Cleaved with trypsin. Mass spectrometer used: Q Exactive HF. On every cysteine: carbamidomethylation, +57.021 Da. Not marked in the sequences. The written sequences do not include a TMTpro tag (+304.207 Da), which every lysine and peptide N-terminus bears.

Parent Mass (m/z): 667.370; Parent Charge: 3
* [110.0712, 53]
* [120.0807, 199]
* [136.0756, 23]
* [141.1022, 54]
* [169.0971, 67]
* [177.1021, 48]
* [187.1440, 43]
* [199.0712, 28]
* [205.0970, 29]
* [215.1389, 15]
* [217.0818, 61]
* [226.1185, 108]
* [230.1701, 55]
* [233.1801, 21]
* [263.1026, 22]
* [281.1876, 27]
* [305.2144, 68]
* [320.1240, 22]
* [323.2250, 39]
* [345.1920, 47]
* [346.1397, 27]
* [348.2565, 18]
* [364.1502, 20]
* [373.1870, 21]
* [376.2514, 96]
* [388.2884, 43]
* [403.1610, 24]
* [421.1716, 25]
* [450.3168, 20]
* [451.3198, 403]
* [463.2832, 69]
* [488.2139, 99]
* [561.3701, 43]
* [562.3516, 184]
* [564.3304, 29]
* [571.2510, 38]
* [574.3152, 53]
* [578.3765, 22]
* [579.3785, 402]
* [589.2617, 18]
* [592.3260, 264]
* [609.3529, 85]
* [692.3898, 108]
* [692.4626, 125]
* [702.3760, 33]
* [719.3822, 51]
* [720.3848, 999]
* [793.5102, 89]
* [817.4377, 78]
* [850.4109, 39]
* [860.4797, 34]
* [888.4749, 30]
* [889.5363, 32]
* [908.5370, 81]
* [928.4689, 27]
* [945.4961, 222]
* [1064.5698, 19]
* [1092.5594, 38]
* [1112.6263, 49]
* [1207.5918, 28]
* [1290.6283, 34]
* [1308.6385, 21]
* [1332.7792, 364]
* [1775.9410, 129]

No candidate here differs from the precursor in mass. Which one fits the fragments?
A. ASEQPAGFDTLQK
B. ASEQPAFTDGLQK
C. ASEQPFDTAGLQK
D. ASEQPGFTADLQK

A

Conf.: firm, 99%
Peak annotations: 120.0807 is immonium F; 141.1022 is internal PA-CO; 169.0971 is internal PA; 177.1021 is internal GF-CO; 187.1440 is internal TL-CO; 199.0712 is internal SE-H2O; 205.0970 is internal GF; 215.1389 is internal TL; 217.0818 is internal SE; 226.1185 is internal QP; 263.1026 is internal FD; 305.2144 is whole tag; 320.1240 is internal GFD; 346.1397 is internal FDT-H2O; 348.2565 is a1; 364.1502 is internal FDT; 373.1870 is internal PAGF; 376.2514 is b1; 421.1716 is internal GFDT; 451.3198 is y1; 463.2832 is b2; 488.2139 is internal PAGFD; 561.3701 is y2-H2O; 562.3516 is y2-NH3; 564.3304 is a3; 574.3152 is b3-H2O; 579.3785 is y2; 589.2617 is internal PAGFDT; 592.3260 is b3; 692.3898 is a4; 692.4626 is y3; 702.3760 is b4-H2O; 720.3848 is b4; 793.5102 is y4; 817.4377 is b5; 860.4797 is a6; 888.4749 is b6; 908.5370 is y5; 928.4689 is b7-NH3; 945.4961 is b7; 1064.5698 is a8; 1092.5594 is b8; 1112.6263 is y7; 1207.5918 is b9; 1290.6283 is b10-H2O; 1308.6385 is b10